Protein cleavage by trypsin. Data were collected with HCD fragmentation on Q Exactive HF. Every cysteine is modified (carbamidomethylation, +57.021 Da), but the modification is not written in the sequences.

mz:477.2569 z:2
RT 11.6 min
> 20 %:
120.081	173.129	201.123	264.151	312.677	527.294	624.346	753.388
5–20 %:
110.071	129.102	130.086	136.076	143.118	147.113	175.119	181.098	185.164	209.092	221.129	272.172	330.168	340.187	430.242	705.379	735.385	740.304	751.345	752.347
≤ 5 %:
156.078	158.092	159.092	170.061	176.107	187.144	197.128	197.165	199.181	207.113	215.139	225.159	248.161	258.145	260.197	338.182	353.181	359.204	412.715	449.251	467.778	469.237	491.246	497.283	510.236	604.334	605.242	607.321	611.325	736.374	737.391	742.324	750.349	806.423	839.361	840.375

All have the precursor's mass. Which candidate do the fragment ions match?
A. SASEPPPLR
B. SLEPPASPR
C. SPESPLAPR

Choice B (SLEPPASPR).

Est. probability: 99%
Ions assigned: {"y_1": 175.119, "y_2": 272.172, "y_3": 359.204, "y_4": 430.242, "y_5": 527.294, "y_5(2+)": 264.151, "y_6": 624.346, "y_6(2+)": 312.677, "y_7": 753.388, "b_2": 201.123, "b_3": 330.168, "y_1-17": 158.092, "y_4-17(2+)": 207.113, "y_6-17": 607.321, "y_7-18": 735.385, "a_2": 173.129, "LEP internal": 340.187, "PPAS internal": 353.181}